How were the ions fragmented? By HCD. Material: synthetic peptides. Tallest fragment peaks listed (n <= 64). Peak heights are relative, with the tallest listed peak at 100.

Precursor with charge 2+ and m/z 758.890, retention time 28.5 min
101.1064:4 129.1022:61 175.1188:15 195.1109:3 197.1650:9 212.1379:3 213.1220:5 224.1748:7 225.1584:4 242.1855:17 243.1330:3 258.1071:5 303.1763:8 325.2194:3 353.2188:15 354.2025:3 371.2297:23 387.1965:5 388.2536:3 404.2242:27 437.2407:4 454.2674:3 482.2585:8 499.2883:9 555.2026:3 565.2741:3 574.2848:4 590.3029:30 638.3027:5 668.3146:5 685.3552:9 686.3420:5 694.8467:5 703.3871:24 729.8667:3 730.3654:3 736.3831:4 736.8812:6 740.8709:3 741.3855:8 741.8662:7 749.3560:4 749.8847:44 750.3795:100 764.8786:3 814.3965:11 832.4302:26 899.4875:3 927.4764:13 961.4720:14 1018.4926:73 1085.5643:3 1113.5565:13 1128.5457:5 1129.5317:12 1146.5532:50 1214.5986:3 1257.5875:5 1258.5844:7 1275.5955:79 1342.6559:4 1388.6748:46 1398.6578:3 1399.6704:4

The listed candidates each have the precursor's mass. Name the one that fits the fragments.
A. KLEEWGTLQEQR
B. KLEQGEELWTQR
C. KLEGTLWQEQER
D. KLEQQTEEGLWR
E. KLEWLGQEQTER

B fits best. For the b and y ions, the match counts are 13 for A, 22 for B, 10 for C, 11 for D and 9 for E.

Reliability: 99%
What each peak is:
101.1064,a1
175.1188,y1
224.1748,b2-H2O
225.1584,b2-NH3
242.1855,b2
243.1330,int LE
258.1071,int EQ
303.1763,y2
353.2188,b3-H2O
354.2025,b3-NH3
371.2297,b3
387.1965,y3-NH3
404.2242,y3
482.2585,b4-NH3
499.2883,b4
590.3029,y4
638.3027,y10++
685.3552,b6
694.8467,y11++
703.3871,y5
749.8847,parent-H2O++
750.3795,parent-NH3++
814.3965,b7
832.4302,y6
899.4875,a8
927.4764,b8
961.4720,y7
1018.4926,y8
1085.5643,a9
1113.5565,b9
1128.5457,y9-H2O
1129.5317,y9-NH3
1146.5532,y9
1214.5986,b10
1257.5875,y10-H2O
1258.5844,y10-H2O isotope
1275.5955,y10
1342.6559,b11
1388.6748,y11